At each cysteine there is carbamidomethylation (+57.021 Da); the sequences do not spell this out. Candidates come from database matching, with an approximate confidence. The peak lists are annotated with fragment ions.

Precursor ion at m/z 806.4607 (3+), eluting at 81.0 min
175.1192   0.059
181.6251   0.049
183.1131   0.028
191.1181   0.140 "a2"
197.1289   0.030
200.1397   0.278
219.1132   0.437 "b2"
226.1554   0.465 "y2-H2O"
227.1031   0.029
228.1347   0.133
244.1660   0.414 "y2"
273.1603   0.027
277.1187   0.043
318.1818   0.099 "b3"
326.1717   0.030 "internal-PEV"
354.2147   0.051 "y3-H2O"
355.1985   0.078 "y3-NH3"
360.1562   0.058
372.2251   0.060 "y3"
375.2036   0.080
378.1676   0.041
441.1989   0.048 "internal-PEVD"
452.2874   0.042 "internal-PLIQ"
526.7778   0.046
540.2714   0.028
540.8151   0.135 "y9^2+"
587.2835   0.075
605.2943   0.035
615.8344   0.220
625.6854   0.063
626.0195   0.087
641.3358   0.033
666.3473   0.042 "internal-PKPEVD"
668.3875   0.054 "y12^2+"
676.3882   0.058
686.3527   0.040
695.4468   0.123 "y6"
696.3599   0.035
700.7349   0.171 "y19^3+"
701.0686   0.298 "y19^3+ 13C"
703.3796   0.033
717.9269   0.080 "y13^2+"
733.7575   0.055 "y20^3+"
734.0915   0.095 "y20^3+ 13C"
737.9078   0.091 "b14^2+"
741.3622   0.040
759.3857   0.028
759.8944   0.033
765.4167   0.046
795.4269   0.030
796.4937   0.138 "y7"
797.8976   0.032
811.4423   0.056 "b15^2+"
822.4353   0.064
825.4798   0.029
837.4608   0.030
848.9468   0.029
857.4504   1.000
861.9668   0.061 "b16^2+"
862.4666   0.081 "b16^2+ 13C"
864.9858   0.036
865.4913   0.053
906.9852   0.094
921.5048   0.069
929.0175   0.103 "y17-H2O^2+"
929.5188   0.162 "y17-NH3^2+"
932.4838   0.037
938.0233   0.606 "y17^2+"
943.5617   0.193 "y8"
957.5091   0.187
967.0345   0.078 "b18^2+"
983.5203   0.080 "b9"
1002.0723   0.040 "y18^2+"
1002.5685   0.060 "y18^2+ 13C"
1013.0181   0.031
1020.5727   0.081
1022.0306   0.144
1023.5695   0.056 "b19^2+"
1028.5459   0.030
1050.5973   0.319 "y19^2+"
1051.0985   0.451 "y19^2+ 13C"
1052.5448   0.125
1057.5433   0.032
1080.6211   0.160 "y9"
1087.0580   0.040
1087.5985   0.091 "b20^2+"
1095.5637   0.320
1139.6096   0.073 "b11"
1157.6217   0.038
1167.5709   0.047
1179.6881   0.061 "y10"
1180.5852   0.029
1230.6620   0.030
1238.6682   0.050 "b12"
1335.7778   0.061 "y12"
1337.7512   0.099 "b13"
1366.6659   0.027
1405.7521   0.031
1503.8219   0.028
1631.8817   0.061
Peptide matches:
#1 AFVPKPEVDVGVVHFTPLIQPK (confident, 99%)
Mods: none
Chemical formula: C116H181N27O29
Explained intensity: 57%
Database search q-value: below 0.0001
Residues the ladder does not order: A1-F2, P6-D9, P17-L18, P21-K22

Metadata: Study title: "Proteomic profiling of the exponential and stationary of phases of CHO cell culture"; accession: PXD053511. The biological material was derived from Cricetulus griseus. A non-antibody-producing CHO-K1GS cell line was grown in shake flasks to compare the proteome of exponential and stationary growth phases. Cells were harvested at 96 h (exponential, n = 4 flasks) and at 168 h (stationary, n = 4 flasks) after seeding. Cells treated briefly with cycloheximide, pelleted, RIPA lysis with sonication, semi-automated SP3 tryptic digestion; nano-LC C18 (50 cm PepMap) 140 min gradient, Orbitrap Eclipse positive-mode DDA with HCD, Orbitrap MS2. Recorded for this sample: strain: CHO-K1GS (non-antibody producing); material: cell pellet; medium: CD FortiCHO with 4 mM L-glutamine; treatment: cycloheximide before harvest; dose: 100 µg/ml for 5 min; time: 96 h (exponential phase). The digestion used trypsin. Instrument used: Orbitrap Eclipse. Fragmentation used: HCD.